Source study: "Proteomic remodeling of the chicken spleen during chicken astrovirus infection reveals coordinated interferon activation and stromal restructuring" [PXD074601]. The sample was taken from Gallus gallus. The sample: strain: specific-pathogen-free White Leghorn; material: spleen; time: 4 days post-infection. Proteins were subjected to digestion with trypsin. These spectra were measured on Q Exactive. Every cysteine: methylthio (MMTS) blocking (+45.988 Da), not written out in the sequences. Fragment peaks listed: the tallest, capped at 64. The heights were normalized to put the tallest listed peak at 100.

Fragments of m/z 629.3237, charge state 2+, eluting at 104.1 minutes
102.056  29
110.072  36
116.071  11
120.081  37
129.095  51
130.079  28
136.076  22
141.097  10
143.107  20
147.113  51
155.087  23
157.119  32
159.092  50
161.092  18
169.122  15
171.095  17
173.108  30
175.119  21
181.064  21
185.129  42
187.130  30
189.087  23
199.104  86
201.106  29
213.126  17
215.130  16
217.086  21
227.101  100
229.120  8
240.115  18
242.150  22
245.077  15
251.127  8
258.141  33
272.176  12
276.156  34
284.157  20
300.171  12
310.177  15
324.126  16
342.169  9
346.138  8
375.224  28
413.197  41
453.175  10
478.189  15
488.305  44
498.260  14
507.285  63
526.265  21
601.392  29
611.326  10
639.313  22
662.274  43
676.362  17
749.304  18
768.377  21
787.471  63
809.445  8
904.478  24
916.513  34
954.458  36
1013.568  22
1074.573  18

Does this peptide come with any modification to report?
None.

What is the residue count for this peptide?
Number of residues: 10.

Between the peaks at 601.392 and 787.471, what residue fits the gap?
The observed gap, 186.079, agrees with the residue mass of tryptophan (W), 186.079.

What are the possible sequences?
EDPEWILVEK (99%)

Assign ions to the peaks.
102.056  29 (a1)
110.072  36 (n/a)
116.071  11 (n/a)
120.081  37 (n/a)
129.095  51 (n/a)
130.079  28 (n/a)
136.076  22 (n/a)
141.097  10 (n/a)
143.107  20 (n/a)
147.113  51 (y1)
155.087  23 (n/a)
157.119  32 (n/a)
159.092  50 (Imm-W)
161.092  18 (n/a)
169.122  15 (n/a)
171.095  17 (n/a)
173.108  30 (n/a)
175.119  21 (n/a)
181.064  21 (n/a)
185.129  42 (n/a)
187.130  30 (n/a)
189.087  23 (n/a)
199.104  86 (n/a)
201.106  29 (n/a)
213.126  17 (n/a)
215.130  16 (n/a)
217.086  21 (n/a)
227.101  100 (n/a)
229.120  8 (n/a)
240.115  18 (n/a)
242.150  22 (n/a)
245.077  15 (b2)
251.127  8 (n/a)
258.141  33 (n/a)
272.176  12 (n/a)
276.156  34 (y2)
284.157  20 (n/a)
300.171  12 (n/a)
310.177  15 (n/a)
324.126  16 (n/a)
342.169  9 (n/a)
346.138  8 (n/a)
375.224  28 (y3)
413.197  41 (n/a)
453.175  10 (n/a)
478.189  15 (n/a)
488.305  44 (y4)
498.260  14 (n/a)
507.285  63 (y8²⁺)
526.265  21 (int. PEWI)
601.392  29 (y5)
611.326  10 (n/a)
639.313  22 (n/a)
662.274  43 (n/a)
676.362  17 (n/a)
749.304  18 (n/a)
768.377  21 (n/a)
787.471  63 (y6)
809.445  8 (n/a)
904.478  24 (n/a)
916.513  34 (y7)
954.458  36 (n/a)
1013.568  22 (y8)
1074.573  18 (n/a)

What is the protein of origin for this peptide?
Reticulocalbin-2 (RCN2, A0A8V0ZZ91), residues 213 to 222.

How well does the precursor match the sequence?
The computed m/z is 629.3217; the error is therefore +3.2 ppm.

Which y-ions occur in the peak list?
y1, y2, y3, y4, y5, y6, y7 and y8.

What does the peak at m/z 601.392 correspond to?
At m/z 601.392 the ion is y5, which denotes the last 5 residues (ILVEK), charge 1+.